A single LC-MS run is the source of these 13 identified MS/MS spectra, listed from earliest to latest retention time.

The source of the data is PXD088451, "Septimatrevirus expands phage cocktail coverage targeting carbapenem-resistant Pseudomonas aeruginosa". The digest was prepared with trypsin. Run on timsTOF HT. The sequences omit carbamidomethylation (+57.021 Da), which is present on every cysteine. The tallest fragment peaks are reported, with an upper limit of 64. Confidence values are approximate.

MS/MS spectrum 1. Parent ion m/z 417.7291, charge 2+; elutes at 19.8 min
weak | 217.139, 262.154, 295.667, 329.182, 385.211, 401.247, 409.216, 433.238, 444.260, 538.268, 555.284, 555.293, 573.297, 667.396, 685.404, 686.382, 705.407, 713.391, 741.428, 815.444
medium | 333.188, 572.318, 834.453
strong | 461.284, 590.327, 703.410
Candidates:
1. MLEKASR, 99%
Molecular formula: C34H63N11O11S | Backbone bonds with an ion: 5 of 6
Peak labels: 590.33 [y(5)], 703.41 [y(6)], 461.28 [y(4)], 834.45 [prec], 333.19 [y(3)], 572.32 [y(5)-H2O], 686.38 [y(6)-NH3], 217.14 [a(2)], 444.26 [y(4)-NH3], 685.40 [y(6)-H2O], 409.22 [prec-NH3^2+], 262.15 [y(2)], 295.67 [y(5)^2+], 329.18 [int EKA], 555.29 [b(5)-H2O]

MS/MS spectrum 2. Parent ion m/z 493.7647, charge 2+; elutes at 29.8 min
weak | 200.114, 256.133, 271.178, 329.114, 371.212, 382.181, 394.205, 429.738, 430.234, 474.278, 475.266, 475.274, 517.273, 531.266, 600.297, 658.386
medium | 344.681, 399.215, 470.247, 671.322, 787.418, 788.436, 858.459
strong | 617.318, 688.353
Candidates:
1. GAAVAFAHSR, 99%
Molecular formula: C43H67N15O12 | Backbone bonds with an ion: 6 of 9
Peak labels: 688.35 [y(6)], 617.32 [y(5)], 787.42 [y(7)], 470.25 [y(4)], 399.22 [y(3)], 858.46 [y(8)], 671.32 [y(6)-NH3], 344.68 [y(6)^2+], 517.27 [b(6)], 600.30 [y(5)-NH3], 429.74 [y(8)^2+], 382.18 [y(3)-NH3]

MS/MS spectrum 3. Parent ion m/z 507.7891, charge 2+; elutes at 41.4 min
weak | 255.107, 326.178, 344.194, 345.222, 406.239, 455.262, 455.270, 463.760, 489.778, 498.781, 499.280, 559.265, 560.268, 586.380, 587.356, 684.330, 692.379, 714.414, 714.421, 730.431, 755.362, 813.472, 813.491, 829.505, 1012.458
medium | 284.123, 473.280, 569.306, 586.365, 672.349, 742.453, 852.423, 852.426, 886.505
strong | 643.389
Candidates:
1. AGGSVGIQVAR, 99%
Molecular formula: C42H75N15O14 | Backbone bonds with an ion: 6 of 10 | Protein: Phage protein (A0A6M4B773) | Location: 39-49
Peak labels: 643.39 [y(6)], 473.28 [y(4)], 742.45 [y(7)], 586.37 [y(5)], 886.51 [y(9)], 406.24 [y(8)-H2O^2+], 345.22 [y(3)], 499.28 [prec-H2O^2+ 13C], 255.11 [b(4)-H2O], 455.27 [y(4)-H2O], 498.78 [prec-H2O^2+], 463.76 [y(10)-NH3^2+]

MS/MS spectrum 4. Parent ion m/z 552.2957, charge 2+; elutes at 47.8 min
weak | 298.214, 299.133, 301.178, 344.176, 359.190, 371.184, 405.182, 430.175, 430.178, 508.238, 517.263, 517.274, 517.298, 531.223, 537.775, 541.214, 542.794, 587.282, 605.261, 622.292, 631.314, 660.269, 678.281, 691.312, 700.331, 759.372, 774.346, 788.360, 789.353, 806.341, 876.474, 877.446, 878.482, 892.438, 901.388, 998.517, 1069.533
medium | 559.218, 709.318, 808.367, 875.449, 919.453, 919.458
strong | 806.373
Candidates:
1. AIIPSNMETK, 99%
Molecular formula: C47H82N12O16S | Backbone bonds with an ion: 5 of 9 | Protein: Thymidylate synthase (A0A6M4B757) | Location: 153-162
Peak labels: 806.37 [y(7)], 919.45 [y(8)], 709.32 [y(6)], 559.22 [int PSNME], 788.36 [y(7)-H2O], 789.35 [y(7)-NH3], 299.13 [int PSN], 622.29 [y(5)], 430.18 [int PSNM], 660.27 [int PSNMET], 298.21 [b(3)], 508.24 [y(4)], 359.19 [y(3)-H2O], 691.31 [y(6)-H2O], 605.26 [y(5)-NH3]

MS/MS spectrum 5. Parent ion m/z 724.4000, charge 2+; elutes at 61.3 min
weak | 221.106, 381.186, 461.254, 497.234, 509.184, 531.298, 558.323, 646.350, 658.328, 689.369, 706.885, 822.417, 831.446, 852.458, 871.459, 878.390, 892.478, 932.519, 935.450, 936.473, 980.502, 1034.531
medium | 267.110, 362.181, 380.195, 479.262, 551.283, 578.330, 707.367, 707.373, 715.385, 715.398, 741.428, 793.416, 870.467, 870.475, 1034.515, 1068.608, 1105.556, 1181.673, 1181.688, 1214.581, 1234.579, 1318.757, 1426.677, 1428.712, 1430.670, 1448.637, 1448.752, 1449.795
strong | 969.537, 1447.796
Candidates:
1. EHLVVEPIGLDAR, 99%
Molecular formula: C64H106N18O20 | Backbone bonds with an ion: 7 of 12
Peak labels: 1447.80 [prec], 969.54 [y(9)], 741.43 [y(7)], 1068.61 [y(10)], 380.20 [b(3)], 479.26 [b(4)], 267.11 [b(2)], 578.33 [b(5)], 870.47 [y(8)], 1181.69 [y(11)], 1318.76 [y(12)], 715.40 [prec-H2O^2+], 707.37 [b(6)], 362.18 [b(3)-H2O], 461.25 [b(4)-H2O], 531.30 [y(5)], 852.46 [y(8)-H2O], 689.37 [b(6)-H2O]

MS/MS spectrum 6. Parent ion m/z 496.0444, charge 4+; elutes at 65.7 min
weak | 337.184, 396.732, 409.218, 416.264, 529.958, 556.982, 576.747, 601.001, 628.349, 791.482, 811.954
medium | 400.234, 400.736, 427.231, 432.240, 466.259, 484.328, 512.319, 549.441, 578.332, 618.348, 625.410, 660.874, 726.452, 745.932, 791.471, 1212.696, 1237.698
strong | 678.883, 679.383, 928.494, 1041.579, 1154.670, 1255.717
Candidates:
1. IKVNGITTLIENPRGSIR, 90%
Molecular formula: C86H153N27O26 | Backbone bonds with an ion: 7 of 17 | Protein: Uncharacterized protein (A0A6M4B9T0) | Location: 637-654
Peak labels: 1041.58 [y(9)], 1255.72 [y(11)], 1154.67 [y(10)], 928.49 [y(8)], 679.38 [y(12)^2+ 13C], 678.88 [y(12)^2+], 625.41 [b(6)], 512.32 [b(5)], 1237.70 [y(11)-H2O], 400.23 [y(7)^2+], 726.45 [b(7)], 628.35 [y(11)^2+], 811.95 [y(15)-H2O^2+]

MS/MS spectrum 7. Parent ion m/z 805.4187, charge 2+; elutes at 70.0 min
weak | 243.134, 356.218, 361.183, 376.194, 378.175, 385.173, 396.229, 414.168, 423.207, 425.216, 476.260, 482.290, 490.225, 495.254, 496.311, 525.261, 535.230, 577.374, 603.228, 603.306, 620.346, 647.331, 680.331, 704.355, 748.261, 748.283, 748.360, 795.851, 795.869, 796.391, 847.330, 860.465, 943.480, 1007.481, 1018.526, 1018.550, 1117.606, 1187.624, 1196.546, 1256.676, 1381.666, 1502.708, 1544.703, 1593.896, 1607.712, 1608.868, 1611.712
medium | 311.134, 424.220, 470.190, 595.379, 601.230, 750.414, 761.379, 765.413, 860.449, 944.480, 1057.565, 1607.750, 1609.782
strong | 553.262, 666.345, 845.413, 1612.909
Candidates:
1. (pyro)-QAQLELVPGSEVGGSR, 90%
Molecular formula: C68H112N20O25 | Backbone bonds with an ion: 7 of 15
Peak labels: 845.41 [y(9)], 666.35 [b(6)], 553.26 [b(5)], 765.41 [b(7)], 944.48 [y(10)], 424.22 [b(4)], 311.13 [b(3)], 1057.57 [y(11)], 748.36 [y(8)], 243.13 [int LE], 376.19 [y(4)], 356.22 [int LEL], 423.21 [y(9)^2+]

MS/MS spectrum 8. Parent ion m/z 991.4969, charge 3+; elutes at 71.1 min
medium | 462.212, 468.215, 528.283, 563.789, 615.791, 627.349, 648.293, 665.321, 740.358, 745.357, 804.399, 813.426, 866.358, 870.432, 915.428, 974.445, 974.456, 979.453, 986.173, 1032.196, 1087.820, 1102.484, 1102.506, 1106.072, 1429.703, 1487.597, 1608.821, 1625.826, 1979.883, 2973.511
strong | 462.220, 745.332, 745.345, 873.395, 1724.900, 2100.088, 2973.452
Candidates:
1. AVTQGAVDQANVFQLTVQQTQPGEEDAK, 90%
Molecular formula: C126H202N36O47 | Backbone bonds with an ion: 12 of 27
Peak labels: 745.33 [y(7)], 1724.90 [b(17)-H2O], 873.40 [y(8)], 2100.09 [b(20)], 462.22 [y(4)], 1429.70 [b(14)], 1102.51 [y(10)], 615.79 [y(11)^2+], 1625.83 [b(16)-H2O], 870.43 [b(9)], 974.45 [y(9)], 528.28 [b(6)], 648.29 [y(6)], 627.35 [b(7)], 665.32 [y(12)^2+]

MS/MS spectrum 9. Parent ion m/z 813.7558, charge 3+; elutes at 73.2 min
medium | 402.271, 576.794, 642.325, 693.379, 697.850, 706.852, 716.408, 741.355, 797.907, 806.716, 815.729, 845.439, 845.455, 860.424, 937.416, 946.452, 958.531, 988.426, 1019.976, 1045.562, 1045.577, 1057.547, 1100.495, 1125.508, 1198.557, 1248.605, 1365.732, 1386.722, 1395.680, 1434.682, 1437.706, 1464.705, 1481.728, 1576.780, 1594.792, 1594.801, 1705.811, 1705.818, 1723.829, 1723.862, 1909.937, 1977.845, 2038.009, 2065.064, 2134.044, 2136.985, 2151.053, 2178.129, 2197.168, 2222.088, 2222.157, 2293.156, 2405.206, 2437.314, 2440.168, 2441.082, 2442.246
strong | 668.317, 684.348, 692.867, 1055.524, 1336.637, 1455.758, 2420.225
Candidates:
1. FNLNASHSLAPNQSLEWQLAAK, 99%
Molecular formula: C109H167N31O33 | Backbone bonds with an ion: 14 of 21
Peak labels: 692.87 [y(12)^2+], 1055.52 [b(10)], 684.35 [y(12)-NH3^2+], 1455.76 [y(13)], 1576.78 [b(15)-H2O], 2178.13 [y(20)], 845.46 [y(7)], 2151.05 [b(19)], 2065.06 [y(19)], 1594.80 [b(15)], 1481.73 [b(14)], 1464.71 [b(14)-NH3], 697.85 [b(13)^2+], 1045.56 [y(9)], 958.53 [y(8)], 716.41 [y(6)], 2038.01 [b(18)], 2134.04 [b(19)-NH3], 1723.83 [b(16)], 1248.61 [b(12)-H2O], 797.91 [b(15)^2+], 741.36 [b(14)^2+], 1705.82 [b(16)-H2O], 2222.09 [b(20)], 402.27 [y(4)], 576.79 [b(11)^2+], 946.45 [b(17)-H2O^2+], 1909.94 [b(17)], 2293.16 [b(21)]

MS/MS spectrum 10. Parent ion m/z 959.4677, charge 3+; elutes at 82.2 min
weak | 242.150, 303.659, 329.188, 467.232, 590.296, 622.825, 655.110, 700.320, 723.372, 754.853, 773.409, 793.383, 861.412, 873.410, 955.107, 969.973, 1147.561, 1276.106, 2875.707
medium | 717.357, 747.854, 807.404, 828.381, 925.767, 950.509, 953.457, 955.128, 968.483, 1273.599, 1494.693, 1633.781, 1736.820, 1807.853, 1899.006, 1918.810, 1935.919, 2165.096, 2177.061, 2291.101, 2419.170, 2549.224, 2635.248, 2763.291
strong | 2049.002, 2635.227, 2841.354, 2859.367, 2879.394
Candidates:
1. LQSEQNQLQAELSQFAAEAADRDSAR, 90%
Molecular formula: C118H190N38O46 | Backbone bonds with an ion: 11 of 25 | Protein: Holin (A0A6M4B9V0) | Location: 83-108
Peak labels: 2635.23 [y(24)], 2049.00 [y(19)], 1935.92 [y(18)], 2419.17 [y(22)], 2763.29 [y(25)], 1807.85 [y(17)], 2177.06 [y(20)], 2291.10 [y(21)], 1494.69 [y(14)], 1736.82 [y(16)], 953.46 [prec-H2O^3+], 828.38 [b(7)], 747.85 [y(14)^2+], 861.41 [y(8)], 700.32 [b(6)], 242.15 [b(2)]

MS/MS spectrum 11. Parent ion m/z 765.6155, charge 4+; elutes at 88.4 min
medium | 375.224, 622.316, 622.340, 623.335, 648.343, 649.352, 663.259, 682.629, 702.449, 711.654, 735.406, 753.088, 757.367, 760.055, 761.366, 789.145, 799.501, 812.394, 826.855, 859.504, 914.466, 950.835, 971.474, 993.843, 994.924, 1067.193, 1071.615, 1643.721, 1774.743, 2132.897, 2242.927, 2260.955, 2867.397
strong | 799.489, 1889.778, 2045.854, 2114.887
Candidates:
1. WNYQFTHHDLWDMDVGSQPTLLDLK, 90%
Molecular formula: C140H199N35O41S | Backbone bonds with an ion: 9 of 24
Peak labels: 1889.78 [b(14)], 799.49 [y(7)], 2114.89 [b(17)-H2O], 2045.85 [b(16)], 2260.96 [b(18)], 994.92 [b(15)^2+], 375.22 [y(3)], 1774.74 [b(13)], 682.63 [b(16)^3+], 1643.72 [b(12)], 2242.93 [b(18)-H2O], 2132.90 [b(17)], 702.45 [y(6)], 761.37 [prec-NH3^4+], 757.37 [y(14)-H2O^2+], 1071.62 [y(10)]

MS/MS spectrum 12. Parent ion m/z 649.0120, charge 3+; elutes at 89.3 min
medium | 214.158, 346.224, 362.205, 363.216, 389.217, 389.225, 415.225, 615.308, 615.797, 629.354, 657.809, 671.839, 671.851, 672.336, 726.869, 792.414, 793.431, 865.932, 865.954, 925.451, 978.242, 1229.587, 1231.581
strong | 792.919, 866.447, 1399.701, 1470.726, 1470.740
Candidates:
1. TLFIAGIGAEDLDHFGIR, 90%
Molecular formula: C89H137N23O26 | Backbone bonds with an ion: 7 of 17
Peak labels: 1399.70 [y(13)], 1470.74 [y(14)], 865.95 [y(16)^2+], 615.31 [y(11)^2+], 792.41 [y(15)^2+], 629.35 [y(5)], 362.21 [b(3)], 726.87 [y(14)-H2O^2+], 1229.59 [y(11)], 389.22 [int FIAG], 672.34 [y(12)^2+ 13C], 671.84 [y(12)^2+]

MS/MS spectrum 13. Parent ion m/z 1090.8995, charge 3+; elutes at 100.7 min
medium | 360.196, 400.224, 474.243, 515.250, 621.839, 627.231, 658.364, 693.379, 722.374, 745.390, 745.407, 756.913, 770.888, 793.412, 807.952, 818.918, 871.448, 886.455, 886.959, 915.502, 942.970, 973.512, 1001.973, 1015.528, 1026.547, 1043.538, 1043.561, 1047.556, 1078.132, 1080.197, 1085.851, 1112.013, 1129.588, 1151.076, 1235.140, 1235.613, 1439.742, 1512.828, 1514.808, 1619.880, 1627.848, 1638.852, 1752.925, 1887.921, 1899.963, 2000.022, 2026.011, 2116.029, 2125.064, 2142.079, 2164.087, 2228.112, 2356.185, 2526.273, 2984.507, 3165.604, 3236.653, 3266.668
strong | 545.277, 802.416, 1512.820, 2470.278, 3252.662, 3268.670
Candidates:
1. LVAGGLNNAYGVLESANQDLDLQLGSLANAGGR, 90%
Molecular formula: C139H228N42O49 | Backbone bonds with an ion: 14 of 32
Peak labels: 802.42 [y(9)], 545.28 [y(6)], 2228.11 [b(22)], 915.50 [y(10)], 2142.08 [y(21)], 973.51 [b(10)], 658.36 [y(7)], 2356.19 [b(23)], 745.39 [y(8)], 1043.56 [y(11)], 871.45 [y(17)^2+], 1129.59 [b(12)], 1899.96 [y(19)], 1026.55 [y(11)-NH3], 2000.02 [b(20)], 360.20 [y(4)], 474.24 [y(5)], 2125.06 [y(21)-NH3], 1627.85 [y(16)], 2526.27 [b(25)], 722.37 [b(8)-NH3], 793.41 [b(9)-NH3]